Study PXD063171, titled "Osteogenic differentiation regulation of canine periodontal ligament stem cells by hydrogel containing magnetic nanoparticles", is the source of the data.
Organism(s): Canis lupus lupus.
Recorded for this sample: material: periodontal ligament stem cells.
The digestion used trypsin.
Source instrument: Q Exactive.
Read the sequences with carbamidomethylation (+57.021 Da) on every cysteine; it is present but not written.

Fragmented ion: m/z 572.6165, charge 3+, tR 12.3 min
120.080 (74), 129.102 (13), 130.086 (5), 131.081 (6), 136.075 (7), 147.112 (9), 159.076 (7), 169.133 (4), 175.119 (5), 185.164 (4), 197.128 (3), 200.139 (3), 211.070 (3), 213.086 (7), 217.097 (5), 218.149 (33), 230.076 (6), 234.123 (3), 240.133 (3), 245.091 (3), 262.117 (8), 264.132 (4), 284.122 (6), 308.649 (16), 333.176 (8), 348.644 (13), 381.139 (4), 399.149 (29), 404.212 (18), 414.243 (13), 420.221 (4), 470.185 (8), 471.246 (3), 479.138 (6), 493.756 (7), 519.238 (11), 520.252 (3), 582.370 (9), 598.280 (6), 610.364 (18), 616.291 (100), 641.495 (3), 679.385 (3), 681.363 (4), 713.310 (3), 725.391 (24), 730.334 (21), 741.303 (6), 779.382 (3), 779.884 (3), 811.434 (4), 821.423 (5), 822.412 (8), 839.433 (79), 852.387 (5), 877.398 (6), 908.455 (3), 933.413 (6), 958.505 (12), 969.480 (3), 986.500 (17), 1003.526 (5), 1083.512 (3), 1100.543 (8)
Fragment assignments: y1 +K at 147.112 | y2 +A at 218.149 | y3 +D at 333.176 | y4 +A at 404.212 | y5 +D at 519.238 | y6 +P at 616.291 | y6^2 at 308.649 | y7 +N at 730.334 | y8 +F at 877.398 | y14^2 at 779.382 | b2 +GT at 159.076 | b4 +VR at 414.243 | b6 +PV at 610.364 | b7 +D at 725.391 | b8 +N at 839.433 | b8^2 at 420.221 | b9 +F at 986.500 | b9^2 at 493.756 | b10 +N at 1100.543 | y1-H2O at 129.102 | y1-NH3 at 130.086 | y2-H2O at 200.139 | y6-H2O at 598.280 | y7-NH3 at 713.310 | b3-H2O at 240.133 | b8-H2O at 821.423 | b8-NH3 at 822.412 | b9-NH3 at 969.480 | b10-NH3 at 1083.512 | a2 at 131.081 | a6 at 582.370 | a8 at 811.434 | a9 at 958.505 | PV-CO internal at 169.133 | PV internal at 197.128 | PD internal at 213.086 | DN internal at 230.076 | NF-CO internal at 234.123 | NF internal at 262.117 | PDA internal at 284.122 | PDAD internal at 399.149 | PDADA internal at 470.185 | Imm-F at 120.080 | y14^2+i at 779.884
Best match: GTVRPVDNFNPDADAK
Certainty: 99%
Next best: none in contention
Calculated monoisotopic mass: 1714.8275 Da
Share of listed intensity explained: 87%
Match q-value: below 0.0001
Observed mass: 1714.828 Da
Order taken from the database: G1-T2, V3-R4, P5-V6